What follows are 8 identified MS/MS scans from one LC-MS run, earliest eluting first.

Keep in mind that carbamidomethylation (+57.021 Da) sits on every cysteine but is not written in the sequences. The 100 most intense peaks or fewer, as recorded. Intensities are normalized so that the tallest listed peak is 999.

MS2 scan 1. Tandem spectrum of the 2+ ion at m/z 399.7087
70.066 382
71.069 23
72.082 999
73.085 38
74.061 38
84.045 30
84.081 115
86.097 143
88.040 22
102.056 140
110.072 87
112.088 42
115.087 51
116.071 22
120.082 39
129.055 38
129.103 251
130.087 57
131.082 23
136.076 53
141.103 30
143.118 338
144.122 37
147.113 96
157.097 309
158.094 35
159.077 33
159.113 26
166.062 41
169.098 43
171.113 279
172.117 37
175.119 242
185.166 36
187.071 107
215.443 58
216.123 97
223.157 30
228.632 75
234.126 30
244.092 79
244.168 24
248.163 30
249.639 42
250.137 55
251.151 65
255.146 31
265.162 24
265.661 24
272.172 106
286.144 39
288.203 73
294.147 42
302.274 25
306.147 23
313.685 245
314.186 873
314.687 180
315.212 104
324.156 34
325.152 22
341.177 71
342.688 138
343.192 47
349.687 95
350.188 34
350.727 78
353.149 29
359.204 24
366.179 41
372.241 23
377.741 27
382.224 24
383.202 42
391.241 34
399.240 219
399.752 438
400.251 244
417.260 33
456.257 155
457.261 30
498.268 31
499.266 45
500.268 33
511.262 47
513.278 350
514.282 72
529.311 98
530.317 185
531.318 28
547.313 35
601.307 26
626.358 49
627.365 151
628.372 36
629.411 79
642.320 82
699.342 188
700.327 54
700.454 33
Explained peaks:
immonium P 70.07
immonium P+i 71.07
immonium V 72.08
immonium V+i 73.09
immonium E-18 84.05
immonium E 102.06
immonium R-17 112.09
a(2) 129.10
b(2) 157.10
y(1)-17 158.09
y(1) 175.12
y(4)(2+) 228.63
int GEG 244.09
y(2)-17 255.15
y(2) 272.17
b(4)-18 325.15
y(3) 359.20
y(4) 456.26
y(4)+i 457.26
y(5) 513.28
y(5)+i 514.28
y(6) 642.32
y(7) 699.34
Likeliest peptide: VGEGPSPR [99%]

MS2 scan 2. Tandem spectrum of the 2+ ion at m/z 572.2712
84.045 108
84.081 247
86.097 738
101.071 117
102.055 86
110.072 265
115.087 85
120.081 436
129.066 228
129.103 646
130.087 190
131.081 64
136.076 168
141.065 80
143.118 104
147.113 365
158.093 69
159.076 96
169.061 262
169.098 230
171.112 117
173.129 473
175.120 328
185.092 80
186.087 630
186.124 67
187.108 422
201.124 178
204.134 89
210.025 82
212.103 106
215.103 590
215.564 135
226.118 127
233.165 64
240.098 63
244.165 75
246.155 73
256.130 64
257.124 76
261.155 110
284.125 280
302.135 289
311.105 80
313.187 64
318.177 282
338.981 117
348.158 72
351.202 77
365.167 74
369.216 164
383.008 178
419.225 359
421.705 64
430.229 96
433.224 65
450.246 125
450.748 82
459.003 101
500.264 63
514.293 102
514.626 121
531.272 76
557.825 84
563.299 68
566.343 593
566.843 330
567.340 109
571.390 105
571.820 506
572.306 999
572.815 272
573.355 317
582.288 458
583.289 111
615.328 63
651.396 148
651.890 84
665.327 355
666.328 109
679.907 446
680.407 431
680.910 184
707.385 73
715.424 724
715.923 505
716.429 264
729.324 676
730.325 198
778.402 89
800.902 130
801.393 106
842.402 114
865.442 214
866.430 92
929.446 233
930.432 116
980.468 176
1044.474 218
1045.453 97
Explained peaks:
immonium K-17 84.08
immonium L/I 86.10
y(1)-18 129.10
y(1)-17 130.09
immonium Y 136.08
y(1) 147.11
y(2)-18 186.12
a(2) 187.11
y(2) 204.13
b(2) 215.10
y(3) 261.16
b(3)-18 284.13
b(3) 302.14
y(4) 318.18
int SIM[Oxidation] 348.16
y(7)(2+) 365.17
y(5) 419.23
y(8)(2+) 421.71
y(6) 582.29
y(6)+i 583.29
y(7)-64 665.33
y(7)-64+i 666.33
y(7) 729.32
y(7)+i 730.33
y(8) 842.40
y(9)-64 865.44
y(9) 929.45
y(10)-64 980.47
y(10) 1044.47
Likeliest peptide: VDSIM[Oxidation]YTGGGK [99%]

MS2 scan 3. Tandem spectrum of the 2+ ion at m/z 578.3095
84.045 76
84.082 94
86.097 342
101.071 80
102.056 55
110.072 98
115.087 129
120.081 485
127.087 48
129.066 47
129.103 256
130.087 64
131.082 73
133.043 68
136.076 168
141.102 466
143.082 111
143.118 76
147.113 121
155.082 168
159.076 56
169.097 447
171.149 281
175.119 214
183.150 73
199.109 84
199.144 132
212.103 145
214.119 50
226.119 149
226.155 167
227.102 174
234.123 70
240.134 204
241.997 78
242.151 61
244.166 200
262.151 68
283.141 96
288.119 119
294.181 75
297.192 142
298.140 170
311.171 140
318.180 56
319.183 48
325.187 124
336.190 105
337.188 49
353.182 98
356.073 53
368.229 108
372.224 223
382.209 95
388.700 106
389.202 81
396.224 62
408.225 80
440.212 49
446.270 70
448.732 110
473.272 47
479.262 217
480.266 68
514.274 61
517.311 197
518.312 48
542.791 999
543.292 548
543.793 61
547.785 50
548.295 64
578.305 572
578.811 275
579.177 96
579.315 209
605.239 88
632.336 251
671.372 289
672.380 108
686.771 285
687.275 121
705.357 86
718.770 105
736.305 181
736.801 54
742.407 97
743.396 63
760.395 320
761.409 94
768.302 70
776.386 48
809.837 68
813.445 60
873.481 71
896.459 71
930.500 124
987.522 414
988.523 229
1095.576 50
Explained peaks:
immonium Q-17 84.05
immonium L/I 86.10
immonium Q 101.07
a(2) 141.10
b(2) 169.10
y(1) 175.12
int PGG 212.10
b(3) 226.12
y(2) 262.15
b(4) 283.14
int PGGL 325.19
a(5) 368.23
b(5) 396.22
y(4) 446.27
y(5) 517.31
y(5)+i 518.31
y(11)(2+) 542.79
y(11)(2+)+i 543.29
y(11)(2+)+2i 543.79
y(6) 632.34
y(7) 760.40
y(8) 873.48
y(9) 930.50
y(10) 987.52
y(10)+i 988.52
Likeliest peptide: APGGLQDAALSR [99%]

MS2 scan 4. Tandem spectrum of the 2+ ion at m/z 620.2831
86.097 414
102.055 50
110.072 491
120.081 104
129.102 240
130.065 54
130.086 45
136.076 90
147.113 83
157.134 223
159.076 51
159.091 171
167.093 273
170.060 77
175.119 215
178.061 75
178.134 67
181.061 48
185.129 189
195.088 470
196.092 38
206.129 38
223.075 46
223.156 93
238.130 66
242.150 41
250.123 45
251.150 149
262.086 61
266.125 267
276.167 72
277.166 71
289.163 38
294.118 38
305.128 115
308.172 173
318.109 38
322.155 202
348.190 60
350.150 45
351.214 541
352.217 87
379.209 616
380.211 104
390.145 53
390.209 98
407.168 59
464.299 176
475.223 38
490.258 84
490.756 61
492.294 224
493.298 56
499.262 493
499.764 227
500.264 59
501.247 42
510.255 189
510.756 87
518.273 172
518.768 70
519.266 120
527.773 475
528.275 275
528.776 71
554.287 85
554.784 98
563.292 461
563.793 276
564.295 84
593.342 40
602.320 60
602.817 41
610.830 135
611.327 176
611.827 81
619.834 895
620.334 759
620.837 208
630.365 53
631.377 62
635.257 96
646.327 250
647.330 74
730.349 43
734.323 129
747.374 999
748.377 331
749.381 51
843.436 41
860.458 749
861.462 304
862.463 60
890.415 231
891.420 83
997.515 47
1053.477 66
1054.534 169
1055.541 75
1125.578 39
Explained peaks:
immonium E 102.06
immonium Y 136.08
immonium W 159.09
y(1) 175.12
y(3) 289.16
a(2) 322.16
b(2) 350.15
b(3) 407.17
y(5) 475.22
y(6) 635.26
y(7) 734.32
y(9) 890.42
y(9)+i 891.42
y(10) 1053.48
Likeliest peptide: WYGVVCGEGGR [90%]

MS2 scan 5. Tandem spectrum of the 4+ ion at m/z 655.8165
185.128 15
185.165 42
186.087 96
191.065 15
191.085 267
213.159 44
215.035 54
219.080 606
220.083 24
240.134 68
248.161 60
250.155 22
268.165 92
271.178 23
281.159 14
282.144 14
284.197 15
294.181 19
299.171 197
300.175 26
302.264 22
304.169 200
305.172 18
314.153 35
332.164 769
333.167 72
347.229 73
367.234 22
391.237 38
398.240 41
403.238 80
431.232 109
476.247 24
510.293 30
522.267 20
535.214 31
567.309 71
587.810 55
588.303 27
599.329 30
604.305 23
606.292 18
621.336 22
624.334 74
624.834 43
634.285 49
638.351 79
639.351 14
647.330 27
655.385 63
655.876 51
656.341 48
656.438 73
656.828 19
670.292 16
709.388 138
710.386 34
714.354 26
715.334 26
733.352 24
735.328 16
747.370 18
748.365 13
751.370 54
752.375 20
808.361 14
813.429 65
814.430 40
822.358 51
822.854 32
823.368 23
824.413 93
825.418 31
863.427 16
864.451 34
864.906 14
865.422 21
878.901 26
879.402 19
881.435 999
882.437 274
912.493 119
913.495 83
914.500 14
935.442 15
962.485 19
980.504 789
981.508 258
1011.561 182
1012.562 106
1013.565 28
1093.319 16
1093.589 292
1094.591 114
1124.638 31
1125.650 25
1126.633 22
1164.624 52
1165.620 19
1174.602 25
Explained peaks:
y(4) 476.25
y(10)-18(2+) 587.81
y(10)-17(2+) 588.30
y(5) 604.31
b(11)-18(2+) 670.29
y(6)-18 733.35
y(6) 751.37
y(6)+i 752.38
b(14)(2+) 822.36
b(14)(2+)+i 822.85
y(7) 864.45
b(15)(2+) 878.90
b(15)(2+)+i 879.40
b(16)(2+) 935.44
y(10)-18 1174.60
Likeliest peptide: RREQNNENDNSASQLLFQVSDR [90%]
Likely interfering peptide: M[Oxidation]ALVGDAAGYVTK (2+, m/z 656.33): b(2) 219.08, y(2) 248.16, b(3) 332.16, y(3) 347.23, b(4) 431.23, y(4) 510.29, y(5) 567.31, y(6) 638.35, y(7) 709.39, y(8) 824.41, y(9) 881.44, y(10) 980.50, y(11) 1093.59, y(12) 1164.62

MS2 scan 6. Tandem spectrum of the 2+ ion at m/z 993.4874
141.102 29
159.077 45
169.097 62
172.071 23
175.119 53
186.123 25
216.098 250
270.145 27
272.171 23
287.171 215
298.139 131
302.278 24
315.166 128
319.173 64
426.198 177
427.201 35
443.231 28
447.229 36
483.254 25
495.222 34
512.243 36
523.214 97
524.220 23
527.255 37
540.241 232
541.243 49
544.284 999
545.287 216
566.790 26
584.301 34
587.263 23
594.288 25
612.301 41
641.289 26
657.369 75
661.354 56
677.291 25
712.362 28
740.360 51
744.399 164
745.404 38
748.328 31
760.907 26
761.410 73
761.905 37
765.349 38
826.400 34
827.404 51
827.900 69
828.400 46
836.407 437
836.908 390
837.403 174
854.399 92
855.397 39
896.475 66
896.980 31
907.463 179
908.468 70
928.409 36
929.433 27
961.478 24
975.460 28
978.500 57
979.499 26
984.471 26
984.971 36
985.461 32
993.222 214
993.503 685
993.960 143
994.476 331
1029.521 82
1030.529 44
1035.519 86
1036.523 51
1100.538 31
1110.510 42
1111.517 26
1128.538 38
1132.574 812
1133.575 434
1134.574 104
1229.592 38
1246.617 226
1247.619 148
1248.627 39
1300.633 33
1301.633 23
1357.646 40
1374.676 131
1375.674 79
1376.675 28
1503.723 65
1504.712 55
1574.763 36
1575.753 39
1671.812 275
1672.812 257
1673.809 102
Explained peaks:
int PA-28 141.10
b(2) 159.08
int PA 169.10
y(1) 175.12
b(3) 216.10
a(4) 287.17
int PAE 298.14
b(4) 315.17
y(3) 319.17
int PAEQ 426.20
int PAEQ+i 427.20
y(5) 447.23
b(6) 483.25
y(6)-17 527.26
int PAEQN 540.24
int PAEQN+i 541.24
y(6) 544.28
y(6)+i 545.29
y(12)(2+) 566.79
a(7) 584.30
b(7)-18 594.29
b(7) 612.30
y(7) 657.37
a(8) 712.36
b(8) 740.36
y(8) 744.40
y(8)+i 745.40
a(9) 826.40
y(17)-18(2+) 827.40
y(17)-17(2+) 827.90
y(17)-17(2+)+i 828.40
y(17)(2+) 836.41
y(17)(2+)+i 836.91
y(17)(2+)+2i 837.40
b(9) 854.40
b(9)+i 855.40
y(9) 907.46
y(9)+i 908.47
y(10)-17 961.48
y(10) 978.50
y(10)+i 979.50
precursor-18(2+) 984.47
precursor-17(2+) 984.97
y(11) 1035.52
y(11)+i 1036.52
y(12) 1132.57
y(12)+i 1133.58
y(12)+2i 1134.57
y(13)-17 1229.59
y(13) 1246.62
y(13)+i 1247.62
y(13)+2i 1248.63
y(14)-17 1357.65
y(14) 1374.68
y(14)+i 1375.67
y(14)+2i 1376.68
y(15) 1503.72
y(16) 1574.76
y(16)+i 1575.75
y(17) 1671.81
y(17)+i 1672.81
y(17)+2i 1673.81
Likeliest peptide: TGGVPAEQNPGAYSIPGAGSR [99%]

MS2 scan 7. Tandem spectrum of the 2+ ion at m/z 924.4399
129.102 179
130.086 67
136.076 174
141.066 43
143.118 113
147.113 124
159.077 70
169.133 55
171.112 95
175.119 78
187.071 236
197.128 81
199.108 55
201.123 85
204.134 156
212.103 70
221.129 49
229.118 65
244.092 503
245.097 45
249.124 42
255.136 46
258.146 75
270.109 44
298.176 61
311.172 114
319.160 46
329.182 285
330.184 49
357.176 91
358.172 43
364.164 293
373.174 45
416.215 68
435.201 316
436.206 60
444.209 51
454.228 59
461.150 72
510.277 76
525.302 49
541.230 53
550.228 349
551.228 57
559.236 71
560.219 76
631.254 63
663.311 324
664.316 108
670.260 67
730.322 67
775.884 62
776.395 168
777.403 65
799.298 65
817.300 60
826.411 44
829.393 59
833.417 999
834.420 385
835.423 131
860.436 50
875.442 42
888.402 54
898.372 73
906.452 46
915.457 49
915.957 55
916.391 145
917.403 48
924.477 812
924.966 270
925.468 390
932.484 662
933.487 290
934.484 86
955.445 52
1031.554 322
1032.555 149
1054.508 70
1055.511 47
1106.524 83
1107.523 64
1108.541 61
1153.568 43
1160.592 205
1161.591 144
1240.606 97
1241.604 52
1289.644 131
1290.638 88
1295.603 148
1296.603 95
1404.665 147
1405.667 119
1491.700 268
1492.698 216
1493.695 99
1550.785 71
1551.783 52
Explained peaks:
y(1)-18 129.10
y(1)-17 130.09
int GL-28 143.12
y(1) 147.11
a(2) 159.08
int GL 171.11
b(2) 187.07
int LS 201.12
y(2) 204.13
int EV 229.12
b(3) 244.09
b(3)+i 245.10
int GLS 258.15
a(4) 329.18
a(4)+i 330.18
b(4) 357.18
y(3) 364.16
int GLSD 373.17
a(5) 416.22
y(4) 435.20
y(4)+i 436.21
b(5) 444.21
int SDEE 461.15
b(6)-18 541.23
y(5) 550.23
y(5)+i 551.23
b(6) 559.24
y(6) 663.31
y(6)+i 664.32
y(7) 776.40
y(7)+i 777.40
y(8) 833.42
y(8)+i 834.42
y(8)+2i 835.42
b(9)-18 898.37
y(9)-17 915.46
b(9) 916.39
y(9) 932.48
y(9)+i 933.49
y(9)+2i 934.48
y(10) 1031.55
y(10)+i 1032.56
y(11) 1160.59
y(11)+i 1161.59
y(12) 1289.64
y(12)+i 1290.64
y(13) 1404.67
y(13)+i 1405.67
y(14) 1491.70
y(14)+i 1492.70
y(14)+2i 1493.70
Likeliest peptide: GEGLSDEEVVGLLDACGK [99%]

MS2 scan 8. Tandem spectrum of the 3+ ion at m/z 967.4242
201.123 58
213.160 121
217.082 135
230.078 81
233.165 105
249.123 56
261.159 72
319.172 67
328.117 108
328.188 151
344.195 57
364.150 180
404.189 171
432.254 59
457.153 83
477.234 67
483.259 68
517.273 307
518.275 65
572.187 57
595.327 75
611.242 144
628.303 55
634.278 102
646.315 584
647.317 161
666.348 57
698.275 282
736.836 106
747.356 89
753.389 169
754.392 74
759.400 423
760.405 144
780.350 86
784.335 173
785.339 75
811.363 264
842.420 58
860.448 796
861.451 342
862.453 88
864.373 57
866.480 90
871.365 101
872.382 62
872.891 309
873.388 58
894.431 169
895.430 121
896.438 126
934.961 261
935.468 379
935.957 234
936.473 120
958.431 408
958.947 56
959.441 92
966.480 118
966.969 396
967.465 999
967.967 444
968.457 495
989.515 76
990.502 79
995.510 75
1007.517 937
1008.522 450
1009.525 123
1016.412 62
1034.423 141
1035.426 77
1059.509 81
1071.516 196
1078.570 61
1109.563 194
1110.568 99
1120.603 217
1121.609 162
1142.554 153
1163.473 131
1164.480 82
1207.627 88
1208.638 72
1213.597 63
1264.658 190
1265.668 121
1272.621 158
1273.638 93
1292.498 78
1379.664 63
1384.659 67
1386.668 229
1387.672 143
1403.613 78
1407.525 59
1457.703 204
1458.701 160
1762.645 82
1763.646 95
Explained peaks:
int SL 201.12
b(2) 213.16
int ES 217.08
int DN 230.08
int LF-28 233.17
int FT 249.12
int LF 261.16
b(3) 328.19
y(3) 404.19
int PDDE 457.15
y(4) 517.27
y(4)+i 518.28
y(5)-18 628.30
y(5) 646.32
y(5)+i 647.32
y(13)(2+) 747.36
y(6) 759.40
y(6)+i 760.41
b(7) 784.34
b(7)+i 785.34
y(7) 860.45
y(7)+i 861.45
y(7)+2i 862.45
b(8) 871.37
y(8)-18 989.52
y(8)-17 990.50
y(8) 1007.52
y(8)+i 1008.52
y(8)+2i 1009.53
b(9)-18 1016.41
b(9) 1034.42
b(9)+i 1035.43
y(9) 1120.60
y(9)+i 1121.61
b(10) 1163.47
b(10)+i 1164.48
y(10) 1207.63
y(10)+i 1208.64
y(11) 1264.66
y(11)+i 1265.67
b(11) 1292.50
y(12) 1379.66
b(12) 1407.53
b(16)-18 1762.65
b(16)-18+i 1763.65
Likeliest peptide: LVDPDDESYEEDNDGSLFTIELNDR [99%]

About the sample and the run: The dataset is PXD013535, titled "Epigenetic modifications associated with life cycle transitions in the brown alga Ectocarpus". Biological source: Ectocarpus siliculosus. Recorded for this sample: strain: Ec32; material: histones from isolated nuclei; extract: acid-extracted histones, SDS-PAGE gel band, protease digest. The proteins underwent trypsin digestion. These are HCD spectra acquired on Q Exactive HF-X.